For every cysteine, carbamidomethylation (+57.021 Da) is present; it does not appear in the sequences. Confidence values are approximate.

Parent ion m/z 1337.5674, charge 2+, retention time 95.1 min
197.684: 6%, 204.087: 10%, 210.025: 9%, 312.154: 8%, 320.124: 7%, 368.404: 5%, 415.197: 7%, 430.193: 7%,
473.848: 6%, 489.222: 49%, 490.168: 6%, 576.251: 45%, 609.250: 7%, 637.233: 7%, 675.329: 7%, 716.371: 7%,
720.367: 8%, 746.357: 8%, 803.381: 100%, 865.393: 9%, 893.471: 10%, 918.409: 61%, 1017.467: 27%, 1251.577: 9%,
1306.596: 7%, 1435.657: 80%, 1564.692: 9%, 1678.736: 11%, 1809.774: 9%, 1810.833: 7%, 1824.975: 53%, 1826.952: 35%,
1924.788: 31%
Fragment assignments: y8 at 803.381; y14 at 1435.657; y9 at 918.409; y4 at 489.222; y5 at 576.251; y18 at 1924.788; y10 at 1017.467; y16 at 1678.736; y12 at 1251.577; y17 at 1809.774; y15 at 1564.692; y7 at 746.357; int WID at 415.197; b3 at 320.124; y6 at 675.329; b5 at 637.233
Call: FDGMWIDMNEPSSFVN[Deamidated]GAVSPGCR (99%)
Modified residues: deamidation on N16
Chemical formula: C115H168N30O38S3
Theoretical neutral mass: 2673.1298 Da
Mass error: -3.6 ppm
Bond coverage: 15 of 23
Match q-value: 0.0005
Measured neutral mass: 2673.120 Da
Stretches of unproven order: F1-G3, M4-W5, P11-S12, S13-F14, P21-R24

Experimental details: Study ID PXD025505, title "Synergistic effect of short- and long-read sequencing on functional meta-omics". The study compares short-read, long-read and hybrid metagenomic assemblies for gene and protein prediction. For one human fecal sample from a healthy volunteer, metatranscriptomic and metaproteomic data were used to check the metagenome-based protein predictions. The single metaproteomic run is searched against the predicted protein databases. Conditions of this sample: organism: human gut metagenome; material: feces; clinical group: healthy; extract: protein fraction from sequential DNA/RNA/protein extraction, in-gel tryptic digest. The digest was prepared with trypsin. Mass spectrometer used: Q Exactive HF.